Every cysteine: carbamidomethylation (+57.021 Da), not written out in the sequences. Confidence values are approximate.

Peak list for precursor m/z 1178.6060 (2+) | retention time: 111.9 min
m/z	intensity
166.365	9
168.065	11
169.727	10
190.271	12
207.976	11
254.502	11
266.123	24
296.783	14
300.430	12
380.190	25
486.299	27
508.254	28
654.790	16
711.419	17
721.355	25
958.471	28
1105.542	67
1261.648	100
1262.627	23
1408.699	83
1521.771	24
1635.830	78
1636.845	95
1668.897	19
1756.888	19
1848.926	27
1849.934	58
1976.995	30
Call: LEHQNVNLFGVFSCGPAPLTR - good
Elemental formula: C105H162N30O30S
Theoretical neutral mass: 2355.1794 Da
Error: +7.7 ppm
Matched intensity: 81%
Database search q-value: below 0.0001
From protein: DUOX (MEDL_49121, A0A8S3TS27)
Protein's organism: Mytilus edulis
Measured neutral mass: 2355.197 Da
Stretches of unproven order: L1-H3, N5-V6, G10-V11, S13-C14, G15-A17, P18-R21
Peak annotations: y(4)+ (486.299), y(7)+ (711.419), y(9)+ (958.471), y(10)+ (1105.542), y(12)+ (1261.648), y(13)+ (1408.699), y(14)+ (1521.771), y(15)+ (1635.830), y(17)+ (1848.926), y(18)+ (1976.995), b(3)+ (380.190), b(4)+ (508.254), b(6)+ (721.355), internal-HQ (266.123), y(15)+ iso1 (1636.845), y(17)+ iso1 (1849.934)

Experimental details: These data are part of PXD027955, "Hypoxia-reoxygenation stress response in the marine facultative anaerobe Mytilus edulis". This sample is of Mytilus edulis origin. Experimental condition: material: digestive gland mitochondria; extract: phosphoprotein enrichment; treatment: normoxic control. The enzyme used for digestion was trypsin. Note that the instrument was Q Exactive.